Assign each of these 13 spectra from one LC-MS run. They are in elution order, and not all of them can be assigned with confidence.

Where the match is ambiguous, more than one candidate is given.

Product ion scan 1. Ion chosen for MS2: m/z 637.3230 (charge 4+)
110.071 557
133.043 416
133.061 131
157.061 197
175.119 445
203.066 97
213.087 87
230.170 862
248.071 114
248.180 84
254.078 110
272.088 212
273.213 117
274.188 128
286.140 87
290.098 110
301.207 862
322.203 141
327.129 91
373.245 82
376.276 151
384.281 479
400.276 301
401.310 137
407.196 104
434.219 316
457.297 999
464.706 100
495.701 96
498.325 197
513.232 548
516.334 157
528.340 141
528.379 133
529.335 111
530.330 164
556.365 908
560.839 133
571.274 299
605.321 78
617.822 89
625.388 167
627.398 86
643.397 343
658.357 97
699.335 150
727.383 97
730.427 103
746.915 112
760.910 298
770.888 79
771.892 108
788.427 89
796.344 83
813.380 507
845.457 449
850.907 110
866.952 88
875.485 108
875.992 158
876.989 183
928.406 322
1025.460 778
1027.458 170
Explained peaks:
ion	m/z
b3+	457.297
b4+	556.365
tag ion	230.170
b1+	301.207
Imm-H	110.071
y1+	175.119
Imm-C(cam)	133.043
b5+	643.397
y3+	434.219
b2+	400.276
b5-H2O+	625.388
y2+	274.188
a1+	273.213
Plausible peptides:
#1 (tmt)-AVGVSIDC(cam)SK(tmt)C(cam)HN(deam)QPC(cam)VR (60%)
#2 (tmt)-AVGVSIDC(cam)SK(tmt)C(cam)HNQ(deam)PC(cam)VR (15%)
#3 (tmt)-AVGVSIDC(cam)SK(tmt)C(cam)HNQPC(cam)VR selected as M+1 (10%)

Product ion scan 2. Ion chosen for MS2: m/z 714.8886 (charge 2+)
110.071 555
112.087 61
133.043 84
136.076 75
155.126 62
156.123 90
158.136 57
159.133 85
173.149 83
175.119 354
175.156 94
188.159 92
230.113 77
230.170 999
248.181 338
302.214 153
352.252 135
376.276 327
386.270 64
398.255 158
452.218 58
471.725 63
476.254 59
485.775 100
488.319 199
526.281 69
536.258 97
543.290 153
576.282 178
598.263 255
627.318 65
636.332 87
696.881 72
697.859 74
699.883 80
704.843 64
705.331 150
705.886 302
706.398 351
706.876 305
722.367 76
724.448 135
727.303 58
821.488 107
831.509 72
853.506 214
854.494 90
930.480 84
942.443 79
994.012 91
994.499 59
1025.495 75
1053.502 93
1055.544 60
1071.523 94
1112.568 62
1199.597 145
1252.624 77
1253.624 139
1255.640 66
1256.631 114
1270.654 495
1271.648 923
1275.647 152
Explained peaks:
ion	m/z
tag ion	230.170
y1+	376.276
p-H2O++	705.886
y5+	853.506
b4+	576.282
b8+	1053.502
y8+	1112.568
y7+	1055.544
y6-NH3++	476.254
b5+	727.303
Plausible peptides:
#1 (tmt)-SGSDEVQVK(tmt) with a sodium ion in place of a proton (+21.982 Da); the site is not settled (40%)

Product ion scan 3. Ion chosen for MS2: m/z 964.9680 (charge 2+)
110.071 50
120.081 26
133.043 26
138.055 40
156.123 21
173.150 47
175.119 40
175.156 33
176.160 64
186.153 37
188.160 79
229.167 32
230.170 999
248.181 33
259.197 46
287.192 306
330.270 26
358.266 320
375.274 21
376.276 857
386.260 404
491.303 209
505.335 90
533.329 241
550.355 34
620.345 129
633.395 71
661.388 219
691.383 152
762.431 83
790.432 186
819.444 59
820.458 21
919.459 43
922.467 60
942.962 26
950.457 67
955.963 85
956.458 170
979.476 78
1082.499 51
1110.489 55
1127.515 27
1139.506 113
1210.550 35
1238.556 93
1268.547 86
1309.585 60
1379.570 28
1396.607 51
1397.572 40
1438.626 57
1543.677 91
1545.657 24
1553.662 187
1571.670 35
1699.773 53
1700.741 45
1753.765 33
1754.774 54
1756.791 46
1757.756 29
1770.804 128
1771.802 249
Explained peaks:
ion	m/z
tag ion	230.170
y1+	376.276
b2+	386.260
a2+	358.266
b1+	287.192
b3+	533.329
b4+	661.388
y2+	491.303
b11+	1553.662
b5+	790.432
p-NH3++	956.458
y4+	691.383
y3+	620.345
y7+	1139.506
b8+	1238.556
y10+	1543.677
a3+	505.335
y8+	1268.547
p-H2O++	955.963
a5+	762.431
y6+	979.476
a4+	633.395
b6+	950.457
a6+	922.467
b9+	1309.585
y5+	819.444
b10+	1438.626
b7+	1110.489
y9+	1396.607
a7+	1082.499
a1+	259.197
a8+	1210.550
y9-NH3+	1379.570
Imm-C(cam)	133.043
Imm-F	120.081
Plausible peptides:
#1 (tmt)-GVFQEC(cam)C(cam)QAEDK(tmt) (99%)
Mass error: +2.1 ppm

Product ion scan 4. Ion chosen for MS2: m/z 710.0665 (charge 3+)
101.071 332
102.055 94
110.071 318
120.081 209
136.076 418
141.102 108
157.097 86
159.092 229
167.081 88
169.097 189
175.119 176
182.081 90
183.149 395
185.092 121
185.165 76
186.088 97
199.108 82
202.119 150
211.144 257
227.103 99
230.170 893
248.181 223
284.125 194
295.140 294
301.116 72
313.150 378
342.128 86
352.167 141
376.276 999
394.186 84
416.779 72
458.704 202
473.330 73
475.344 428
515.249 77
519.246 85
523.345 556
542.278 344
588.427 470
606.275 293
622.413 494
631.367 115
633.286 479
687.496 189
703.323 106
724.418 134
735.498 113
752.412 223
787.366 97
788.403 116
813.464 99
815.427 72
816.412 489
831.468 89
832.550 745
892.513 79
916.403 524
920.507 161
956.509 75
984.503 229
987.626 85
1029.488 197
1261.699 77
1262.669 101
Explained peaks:
ion	m/z
y1+	376.276
tag ion	230.170
b6+	916.403
b3+	633.286
y3+	588.427
y2+	475.344
Imm-Q	101.071
b7+	1029.488
internal PGE	284.125
y4+	687.496
b5+	787.366
Imm-E	102.055
b2+	519.246
Plausible peptides:
#1 (tmt)-C(cam)ENPGELLNGQVIVK(tmt) (85%)
Mass error: +0.6 ppm

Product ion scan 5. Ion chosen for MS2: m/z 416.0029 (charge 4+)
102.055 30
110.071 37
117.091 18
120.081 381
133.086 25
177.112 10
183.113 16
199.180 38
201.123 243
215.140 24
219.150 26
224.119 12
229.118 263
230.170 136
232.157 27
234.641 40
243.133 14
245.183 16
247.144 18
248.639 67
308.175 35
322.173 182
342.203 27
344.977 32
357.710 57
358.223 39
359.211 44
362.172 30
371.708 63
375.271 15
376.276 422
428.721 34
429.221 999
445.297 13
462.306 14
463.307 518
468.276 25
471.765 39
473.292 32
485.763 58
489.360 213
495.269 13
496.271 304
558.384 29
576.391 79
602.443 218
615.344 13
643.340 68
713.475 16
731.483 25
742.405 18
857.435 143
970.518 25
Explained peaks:
ion	m/z
b5++	429.221
y2+	463.307
y1+	376.276
Imm-F	120.081
b2+	496.271
internal DL	229.118
internal LS	201.123
b3++	322.173
b5+	857.435
tag ion	230.170
y3+	576.391
b3+	643.340
b2++	248.639
b4++	371.708
b6++	485.763
b1+	359.211
Imm-H	110.071
internal FVD	362.172
Imm-E	102.055
y3-H2O+	558.384
y2++	232.157
internal DLL	342.203
internal FV-CO	219.150
a2+	468.276
b6+	970.518
b4+	742.405
internal FV	247.144
internal LS-H2O	183.113
y2-H2O+	445.297
a3+	615.344
Plausible peptides:
#1 (tmt)-EHFVDLLLSK(tmt) selected as M+2 (99%)

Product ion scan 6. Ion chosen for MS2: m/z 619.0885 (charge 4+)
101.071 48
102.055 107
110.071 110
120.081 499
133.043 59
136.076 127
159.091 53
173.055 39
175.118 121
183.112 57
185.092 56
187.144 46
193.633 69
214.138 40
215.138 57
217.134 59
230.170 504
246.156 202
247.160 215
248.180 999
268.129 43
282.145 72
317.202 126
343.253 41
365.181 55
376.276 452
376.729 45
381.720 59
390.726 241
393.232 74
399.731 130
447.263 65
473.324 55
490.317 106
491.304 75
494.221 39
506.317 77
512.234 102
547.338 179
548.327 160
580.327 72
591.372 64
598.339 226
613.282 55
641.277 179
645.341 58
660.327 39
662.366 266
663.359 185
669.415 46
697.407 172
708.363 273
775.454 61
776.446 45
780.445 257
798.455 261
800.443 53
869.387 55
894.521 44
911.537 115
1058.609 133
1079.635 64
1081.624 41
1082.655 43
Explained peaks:
ion	m/z
tag ion	230.170
Imm-F	120.081
y1+	376.276
y11++	708.363
y4+	662.366
b6+	798.455
b6-H2O+	780.445
b4+	598.339
y3+	547.338
internal PPSTEE	641.277
b5+	697.407
b8+	1058.609
b1+	317.202
b7+	911.537
Imm-E	102.055
y2+	490.317
internal PPSTE	512.234
internal PPS	282.145
b4-H2O+	580.327
y5+	775.454
y4-NH3+	645.341
a5+	669.415
Plausible peptides:
#1 (tmt)-SPPSVTLFPPSTEELN(deam)GNK(tmt) (55%)
#2 (tmt)-SPPSVTLFPPSTEELNGN(deam)K(tmt) (45%)

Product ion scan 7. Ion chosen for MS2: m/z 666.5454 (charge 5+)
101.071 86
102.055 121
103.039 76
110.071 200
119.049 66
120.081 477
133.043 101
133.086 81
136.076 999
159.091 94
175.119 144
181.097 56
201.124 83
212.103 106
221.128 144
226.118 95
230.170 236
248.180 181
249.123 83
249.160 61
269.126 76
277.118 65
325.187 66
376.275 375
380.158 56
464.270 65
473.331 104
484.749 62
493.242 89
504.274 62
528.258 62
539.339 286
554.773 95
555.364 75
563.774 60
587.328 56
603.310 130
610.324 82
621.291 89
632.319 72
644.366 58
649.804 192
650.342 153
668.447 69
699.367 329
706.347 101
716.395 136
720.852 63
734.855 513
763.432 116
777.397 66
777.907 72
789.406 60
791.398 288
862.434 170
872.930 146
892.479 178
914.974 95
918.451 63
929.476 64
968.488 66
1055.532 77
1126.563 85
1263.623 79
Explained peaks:
ion	m/z
Imm-Y	136.076
b13++	734.855
y1+	376.275
y3+	699.367
b14++	791.398
y2+	539.339
tag ion	230.170
Imm-H	110.071
b11++	649.804
y4+	862.434
b15++	872.930
internal PN	212.103
b12++	706.347
Imm-C(cam)	133.043
b9-H2O++	554.773
b10++	621.291
Imm-Q	101.071
b9+	1126.563
b8+	1055.532
internal GPN	269.126
internal PNL	325.187
b7+	968.488
b16++	929.476
b8++	528.258
b7++	484.749
b9++	563.774
Plausible peptides:
#1 (tmt)-SLGPHSC(cam)SAN(deam)GLGLYLVQGPNLYC(cam)YK(tmt) selected as M+1 (90%)

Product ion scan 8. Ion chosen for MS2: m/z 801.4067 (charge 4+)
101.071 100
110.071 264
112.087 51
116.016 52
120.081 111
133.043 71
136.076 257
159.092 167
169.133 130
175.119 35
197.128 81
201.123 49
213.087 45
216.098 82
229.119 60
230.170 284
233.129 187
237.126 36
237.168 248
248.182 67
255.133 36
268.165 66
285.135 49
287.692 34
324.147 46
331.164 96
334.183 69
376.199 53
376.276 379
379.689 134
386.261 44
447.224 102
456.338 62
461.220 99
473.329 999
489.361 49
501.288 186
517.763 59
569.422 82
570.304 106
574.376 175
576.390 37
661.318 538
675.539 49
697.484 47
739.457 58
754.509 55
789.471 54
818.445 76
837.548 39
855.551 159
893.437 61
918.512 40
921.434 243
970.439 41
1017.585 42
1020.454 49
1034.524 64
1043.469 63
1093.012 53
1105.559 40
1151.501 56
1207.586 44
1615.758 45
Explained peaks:
ion	m/z
y2+	473.329
b4+	661.318
y1+	376.276
tag ion	230.170
Imm-H	110.071
Imm-Y	136.076
y2++	237.168
b6+	921.434
b3+	501.288
y3+	574.376
Imm-W	159.092
Imm-F	120.081
Imm-Q	101.071
internal SQ	216.098
Imm-C(cam)	133.043
b7+	1034.524
b15++	1043.469
a6+	893.437
internal VE	229.119
y5+	789.471
b16++	1093.012
internal VE-CO	201.123
internal HF	285.135
internal WH	324.147
b2+	386.261
y7+	1017.585
b8+	1105.559
y6+	918.512
y3++	287.692
Plausible peptides:
#1 (tmt)-GVDC(cam)PYLATYMDWHFVVESQTPK(tmt) selected as M+1 (90%)

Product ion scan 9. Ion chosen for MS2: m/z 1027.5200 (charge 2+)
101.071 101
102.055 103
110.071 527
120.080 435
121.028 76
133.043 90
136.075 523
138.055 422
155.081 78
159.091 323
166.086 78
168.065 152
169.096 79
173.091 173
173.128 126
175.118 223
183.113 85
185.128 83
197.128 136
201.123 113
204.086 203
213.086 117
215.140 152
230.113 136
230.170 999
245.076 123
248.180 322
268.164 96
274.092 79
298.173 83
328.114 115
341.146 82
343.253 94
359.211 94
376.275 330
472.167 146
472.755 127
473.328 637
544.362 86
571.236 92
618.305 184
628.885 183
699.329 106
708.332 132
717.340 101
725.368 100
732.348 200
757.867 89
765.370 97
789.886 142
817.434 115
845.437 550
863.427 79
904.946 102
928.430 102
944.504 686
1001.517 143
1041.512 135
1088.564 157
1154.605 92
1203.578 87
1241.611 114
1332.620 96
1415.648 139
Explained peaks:
ion	m/z
tag ion	230.170
b7+	944.504
b6+	845.437
Imm-F	120.080
b5+	732.348
b3+	618.305
b9+	1088.564
b8+	1001.517
b12-H2O+	1415.648
a6+	817.434
Imm-E	102.055
Imm-Q	101.071
b11+	1332.620
b1+	359.211
b10+	1203.578
y1+	166.086
Plausible peptides:
#1 (tmt)-EMQGGLVGSDETVALTAF (99%)
Mass error: +0.7 ppm

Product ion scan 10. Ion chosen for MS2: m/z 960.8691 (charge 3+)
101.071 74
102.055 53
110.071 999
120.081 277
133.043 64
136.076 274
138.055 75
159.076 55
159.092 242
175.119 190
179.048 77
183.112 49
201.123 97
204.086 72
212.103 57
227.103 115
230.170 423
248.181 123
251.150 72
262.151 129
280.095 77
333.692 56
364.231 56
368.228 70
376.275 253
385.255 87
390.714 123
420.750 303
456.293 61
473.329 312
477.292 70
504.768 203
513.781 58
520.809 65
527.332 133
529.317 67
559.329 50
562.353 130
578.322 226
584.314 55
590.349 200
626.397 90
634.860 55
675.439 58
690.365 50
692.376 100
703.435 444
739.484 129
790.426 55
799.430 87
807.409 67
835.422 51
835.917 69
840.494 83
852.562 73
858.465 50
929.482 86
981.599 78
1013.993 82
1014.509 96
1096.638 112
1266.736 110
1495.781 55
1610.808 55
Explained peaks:
ion	m/z
Imm-H	110.071
b5+	703.435
tag ion	230.170
b6++	420.750
Imm-F	120.081
b9++	578.322
b4+	590.349
y1+	175.119
y5+	527.332
a4+	562.353
y7+	739.484
y10+	1096.638
y12+	1266.736
b11++	692.376
internal LS	201.123
y6+	626.397
y3+	385.255
b6+	840.494
b17++	1013.993
y9+	981.599
y8+	852.562
internal LH	251.150
b7++	477.292
y3-NH3+	368.228
b14++ isotope	835.917
b8++	520.809
y4+	456.293
a5+	675.439
b10++	634.860
Imm-E	102.055
b14++	835.422
internal LS-H2O	183.112
Plausible peptides:
#1 (tmt)-FGGVLHLSDLDNDGLDEIIVAAPLR selected as M+2 (85%)

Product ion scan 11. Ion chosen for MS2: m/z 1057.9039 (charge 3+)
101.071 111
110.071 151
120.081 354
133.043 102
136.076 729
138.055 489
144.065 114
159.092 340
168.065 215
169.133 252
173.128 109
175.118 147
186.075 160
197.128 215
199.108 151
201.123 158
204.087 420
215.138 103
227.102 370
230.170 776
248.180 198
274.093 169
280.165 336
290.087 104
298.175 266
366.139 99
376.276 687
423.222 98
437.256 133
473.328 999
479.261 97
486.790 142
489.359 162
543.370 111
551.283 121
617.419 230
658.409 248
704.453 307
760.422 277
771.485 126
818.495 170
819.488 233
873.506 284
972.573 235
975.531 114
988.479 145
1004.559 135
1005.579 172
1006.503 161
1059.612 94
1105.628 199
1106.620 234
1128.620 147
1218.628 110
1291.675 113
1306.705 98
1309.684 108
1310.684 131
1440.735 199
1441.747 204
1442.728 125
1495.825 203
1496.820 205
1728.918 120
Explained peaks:
ion	m/z
tag ion	230.170
Imm-Y	136.076
y13+ isotope	1496.820
y13+	1495.825
b8+	1006.503
y1+	175.118
b8-H2O+	988.479
b10+	1218.628
y25++	1306.705
Plausible peptides:
#1 (tmt)-EVTSESGSIVVSGLTPGVEYVYTISVLR selected as M+1 (50%)

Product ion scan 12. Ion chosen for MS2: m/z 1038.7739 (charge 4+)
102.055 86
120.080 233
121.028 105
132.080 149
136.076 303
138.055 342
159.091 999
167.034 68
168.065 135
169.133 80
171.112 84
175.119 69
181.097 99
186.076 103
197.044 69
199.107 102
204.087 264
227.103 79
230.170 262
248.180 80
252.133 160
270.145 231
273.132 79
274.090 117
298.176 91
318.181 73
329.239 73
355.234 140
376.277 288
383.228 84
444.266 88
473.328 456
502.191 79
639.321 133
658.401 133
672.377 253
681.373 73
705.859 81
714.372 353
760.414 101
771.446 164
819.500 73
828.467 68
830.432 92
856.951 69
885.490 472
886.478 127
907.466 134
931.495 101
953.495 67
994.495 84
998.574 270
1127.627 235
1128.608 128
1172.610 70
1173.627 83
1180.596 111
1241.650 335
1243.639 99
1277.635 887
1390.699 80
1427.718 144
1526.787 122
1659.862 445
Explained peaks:
ion	m/z
Imm-W	159.091
y10+	1277.635
b7+	885.490
y14+	1659.862
b10+	1241.650
b8+	998.574
tag ion	230.170
b4+	672.377
b9+	1127.627
Imm-F	120.080
internal PTA	270.145
b5+	771.446
internal PTA-H2O	252.133
b11+	1427.718
y7+	907.466
y10++	639.321
b12+	1526.787
y9+	1180.596
internal PT	199.107
internal PT-H2O	181.097
y14++	830.432
internal VPT	298.176
b2+	444.266
Imm-E	102.055
y8+	994.495
internal PTAI	383.228
internal GL	171.112
y11+	1390.699
internal PE	227.103
internal WAED	502.191
b1+	329.239
internal AFV	318.181
y5+	681.373
y1+	175.119
b6+	828.467
y16++	953.495
Plausible peptides:
#1 (tmt)-VDLDVGGLENWVWAEDM(ox)AFVPTAIPWSPEHQIQR selected as M+1 (85%)
#2 (tmt)-VDLDVGGLENWVW(ox)AEDMAFVPTAIPWSPEHQIQR selected as M+1 (10%)

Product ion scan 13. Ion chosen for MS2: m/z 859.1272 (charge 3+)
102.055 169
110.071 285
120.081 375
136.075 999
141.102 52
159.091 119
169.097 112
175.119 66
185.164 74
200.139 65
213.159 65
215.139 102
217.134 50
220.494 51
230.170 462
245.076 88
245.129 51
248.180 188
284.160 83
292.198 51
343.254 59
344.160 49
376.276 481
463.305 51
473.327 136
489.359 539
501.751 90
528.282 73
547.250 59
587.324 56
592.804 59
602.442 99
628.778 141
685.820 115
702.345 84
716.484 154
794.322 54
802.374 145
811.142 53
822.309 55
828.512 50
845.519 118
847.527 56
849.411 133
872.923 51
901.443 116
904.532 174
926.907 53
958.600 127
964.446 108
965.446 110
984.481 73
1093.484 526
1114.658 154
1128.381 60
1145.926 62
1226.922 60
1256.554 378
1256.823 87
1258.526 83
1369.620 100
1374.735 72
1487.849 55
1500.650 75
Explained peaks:
ion	m/z
Imm-Y	136.075
y2+	489.359
b7+	1093.484
y1+	376.276
tag ion	230.170
b8+	1256.554
Imm-F	120.081
Imm-E	102.055
y4+	716.484
b5+	849.411
y6+	958.600
y5+	845.519
b6+ isotope	965.446
b6+	964.446
b9+	1369.620
y3+	602.442
internal ED	245.076
b4+	702.345
internal VI-CO	185.164
internal VI	213.159
b1+	343.254
b3+	587.324
y5-NH3+	828.512
Plausible peptides:
#1 (tmt)-LEDDFDEYIM(ox)VIENIIK(tmt) selected as M+2 (99%)

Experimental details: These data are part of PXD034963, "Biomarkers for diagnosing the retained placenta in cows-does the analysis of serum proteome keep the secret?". Organism of origin: Bos taurus. The study asked whether the serum proteome of dairy cows reveals biomarkers of retained placenta. Serum collected 12-24 h after calving from 9 cows with retained placenta and 6 with physiologic puerperium was compared by TMT-labelled LC-MS/MS, with each run holding five samples plus a pooled internal standard. Recorded for this sample: material: serum; time: 12-24 h after calving; mixed groups: retained placenta and physiologic puerperium samples plus pooled internal standard. For digestion, trypsin was used. Acquisition was done on Q Exactive.